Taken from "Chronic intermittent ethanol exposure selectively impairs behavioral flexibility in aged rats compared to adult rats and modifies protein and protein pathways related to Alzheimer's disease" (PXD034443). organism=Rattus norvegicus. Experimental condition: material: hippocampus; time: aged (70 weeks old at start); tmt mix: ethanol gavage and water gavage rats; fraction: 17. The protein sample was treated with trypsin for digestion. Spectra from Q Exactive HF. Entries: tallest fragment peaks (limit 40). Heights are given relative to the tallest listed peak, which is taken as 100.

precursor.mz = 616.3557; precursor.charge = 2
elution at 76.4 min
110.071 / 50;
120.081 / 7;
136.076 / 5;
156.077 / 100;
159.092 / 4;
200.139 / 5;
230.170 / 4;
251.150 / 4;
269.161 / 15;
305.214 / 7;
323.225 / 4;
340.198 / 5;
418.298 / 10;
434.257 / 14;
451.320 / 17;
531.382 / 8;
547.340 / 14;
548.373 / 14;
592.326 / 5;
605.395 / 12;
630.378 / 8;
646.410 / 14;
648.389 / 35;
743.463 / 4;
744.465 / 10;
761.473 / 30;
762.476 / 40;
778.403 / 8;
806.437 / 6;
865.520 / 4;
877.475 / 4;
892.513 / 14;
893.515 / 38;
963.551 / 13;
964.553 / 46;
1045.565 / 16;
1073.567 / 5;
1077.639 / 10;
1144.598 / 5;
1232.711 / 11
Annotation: {"110.071": "immonium H", "156.077": "y1", "251.150": "y2-H2O", "269.161": "y2", "305.214": "tag ion", "340.198": "y3", "434.257": "b1", "547.340": "b2", "630.378": "b3-H2O", "648.389": "b3", "743.463": "b4-H2O", "761.473": "b4", "892.513": "b5", "963.551": "b6"}
Possible sequences:
1. (tmtpro)-ELTLMALH - almost certain, 99%
Formula: C49[13C]7H95N11[15N]2O15S | Monoisotopic mass: 1230.6967 Da | Error: +0.1 ppm | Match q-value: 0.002 | Observed mass: 1230.697 Da | Order taken from the database: none